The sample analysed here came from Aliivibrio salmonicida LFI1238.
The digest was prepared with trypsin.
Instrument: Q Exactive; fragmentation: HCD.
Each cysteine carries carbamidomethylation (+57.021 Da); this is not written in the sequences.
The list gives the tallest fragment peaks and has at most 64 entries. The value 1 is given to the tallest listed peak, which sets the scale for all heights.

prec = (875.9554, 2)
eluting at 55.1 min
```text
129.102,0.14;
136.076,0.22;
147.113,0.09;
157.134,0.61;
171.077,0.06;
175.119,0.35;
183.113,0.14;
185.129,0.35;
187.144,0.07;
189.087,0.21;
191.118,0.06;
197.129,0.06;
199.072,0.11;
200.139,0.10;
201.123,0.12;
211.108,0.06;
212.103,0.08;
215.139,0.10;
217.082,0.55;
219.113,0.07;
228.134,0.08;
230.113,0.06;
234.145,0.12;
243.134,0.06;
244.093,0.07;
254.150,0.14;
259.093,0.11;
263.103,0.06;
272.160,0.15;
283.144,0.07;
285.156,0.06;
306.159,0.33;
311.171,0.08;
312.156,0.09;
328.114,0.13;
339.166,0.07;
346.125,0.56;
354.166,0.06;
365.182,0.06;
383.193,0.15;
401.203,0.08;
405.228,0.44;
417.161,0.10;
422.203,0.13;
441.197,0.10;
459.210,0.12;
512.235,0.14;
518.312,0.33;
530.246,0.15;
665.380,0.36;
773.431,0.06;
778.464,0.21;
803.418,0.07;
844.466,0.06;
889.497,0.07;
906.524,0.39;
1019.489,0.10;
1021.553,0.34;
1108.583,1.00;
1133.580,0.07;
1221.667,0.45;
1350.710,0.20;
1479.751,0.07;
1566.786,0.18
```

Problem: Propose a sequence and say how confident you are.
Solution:
- AISEELSDQLFIVMR (99%)

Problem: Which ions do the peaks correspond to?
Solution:
ion	m/z
y9	1108.583
a2	157.134
int. SEE	346.125
int. SE	217.082
y10	1221.667
y3	405.228
y7	906.524
y5	665.380
b2	185.129
y1	175.119
y8	1021.553
y2	306.159
y4	518.312
int. SE-CO	189.087
y6	778.464
y11	1350.710
y13	1566.786
b4-H2O	383.193
b5	530.246
b3	272.160
b5-H2O	512.235
int. IS-H2O	183.113
b3-H2O	254.150
int. SEE-H2O	328.114
int. IS	201.123
int. ISEE	459.210
int. EE	259.093
int. SE-H2O	199.072
int. EL-CO	215.139
b4	401.203
y7-NH3	889.497
int. DQ	244.093
y12	1479.751
int. EL	243.134

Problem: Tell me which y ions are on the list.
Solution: y1, y2, y3, y4, y5, y6, y7, y8, y9, y10, y11, y12 and y13.

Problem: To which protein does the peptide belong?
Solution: Phospho-2-dehydro-3-deoxyheptonate aldolase (aroF, B6EGC3), residues 79 to 93.